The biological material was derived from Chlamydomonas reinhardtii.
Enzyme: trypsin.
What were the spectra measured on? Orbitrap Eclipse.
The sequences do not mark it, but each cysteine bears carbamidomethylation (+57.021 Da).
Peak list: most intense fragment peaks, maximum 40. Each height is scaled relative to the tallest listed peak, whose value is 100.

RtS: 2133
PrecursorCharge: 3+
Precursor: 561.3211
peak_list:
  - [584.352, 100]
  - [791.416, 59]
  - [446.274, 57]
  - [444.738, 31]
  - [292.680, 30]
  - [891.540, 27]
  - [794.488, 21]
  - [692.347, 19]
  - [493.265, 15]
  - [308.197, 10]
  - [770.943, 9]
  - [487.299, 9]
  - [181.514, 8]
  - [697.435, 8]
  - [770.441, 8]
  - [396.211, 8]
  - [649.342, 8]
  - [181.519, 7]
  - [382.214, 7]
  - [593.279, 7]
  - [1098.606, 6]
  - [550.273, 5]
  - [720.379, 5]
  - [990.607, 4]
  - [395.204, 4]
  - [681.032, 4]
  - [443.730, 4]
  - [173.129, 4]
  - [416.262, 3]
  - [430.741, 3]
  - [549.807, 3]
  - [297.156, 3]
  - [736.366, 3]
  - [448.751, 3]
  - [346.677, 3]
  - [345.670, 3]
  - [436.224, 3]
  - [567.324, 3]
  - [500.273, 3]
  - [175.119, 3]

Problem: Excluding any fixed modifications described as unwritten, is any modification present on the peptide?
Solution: No reportable modification.

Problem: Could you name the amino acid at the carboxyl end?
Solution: Arginine (R)

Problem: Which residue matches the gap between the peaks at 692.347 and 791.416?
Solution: The residue matching the gap of 99.069 is valine (V), residue mass 99.068.

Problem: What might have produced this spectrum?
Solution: AAAANGHVVPPLPAQLR
Match probability: 99%
Also possible: n/a

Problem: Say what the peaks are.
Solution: 584.352 y5, 791.416 b9, 446.274 y8 2+, 444.738 b10 2+, 292.680 y5 2+, 891.540 y8, 794.488 y7, 692.347 b8, 493.265 b11 2+, 308.197 PPL internal, 770.943 y15 2+ iso1, 487.299 y4, 697.435 y6, 770.441 y15 2+, 396.211 b9 2+, 593.279 b7, 1098.606 b12, 990.607 y9, 416.262 y3, 549.807 b12 2+, 297.156 PAQ internal, 346.677 b8 2+, 436.224 b10-NH3 2+, 567.324 y5-NH3, 175.119 y1

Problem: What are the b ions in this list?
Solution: b7, b8, b9, b10, b11 and b12.

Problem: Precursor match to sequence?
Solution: The mass error is -0.5 ppm, as the calculated m/z is 561.3214.